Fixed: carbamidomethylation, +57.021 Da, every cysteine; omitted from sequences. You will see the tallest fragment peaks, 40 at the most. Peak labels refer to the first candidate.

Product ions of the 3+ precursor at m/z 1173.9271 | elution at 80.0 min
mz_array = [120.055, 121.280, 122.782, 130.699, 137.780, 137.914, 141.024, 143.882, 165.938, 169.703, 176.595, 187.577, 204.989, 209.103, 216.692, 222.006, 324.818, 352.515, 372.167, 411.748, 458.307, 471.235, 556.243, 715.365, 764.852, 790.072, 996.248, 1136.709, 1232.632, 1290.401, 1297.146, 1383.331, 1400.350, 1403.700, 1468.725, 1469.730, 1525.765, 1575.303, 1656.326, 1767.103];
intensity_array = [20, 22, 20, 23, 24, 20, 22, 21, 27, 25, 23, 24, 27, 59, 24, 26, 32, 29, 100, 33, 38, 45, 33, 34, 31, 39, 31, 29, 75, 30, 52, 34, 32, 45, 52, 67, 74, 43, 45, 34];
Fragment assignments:
  372.167 b3
  209.103 b2
  471.235 b4
  1656.326 y28++
  458.307 y4
  715.365 b6
Potential peptides:
#1 AHYVLMNVEAPQEVIDELETTFRFNDAVIR (prob. 0.60)
#2 other (prob. 0.40)
Measured neutral mass: 3518.759 Da

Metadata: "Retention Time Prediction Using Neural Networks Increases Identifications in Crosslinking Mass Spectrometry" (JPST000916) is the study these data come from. The material is from Escherichia coli. The sample: material: Fanconi anaemia monoubiquitin ligase complex; extract: SCX fractionation; fraction: SCX 17. The peptides come from proteins digested with trypsin. MS used: Q Exactive.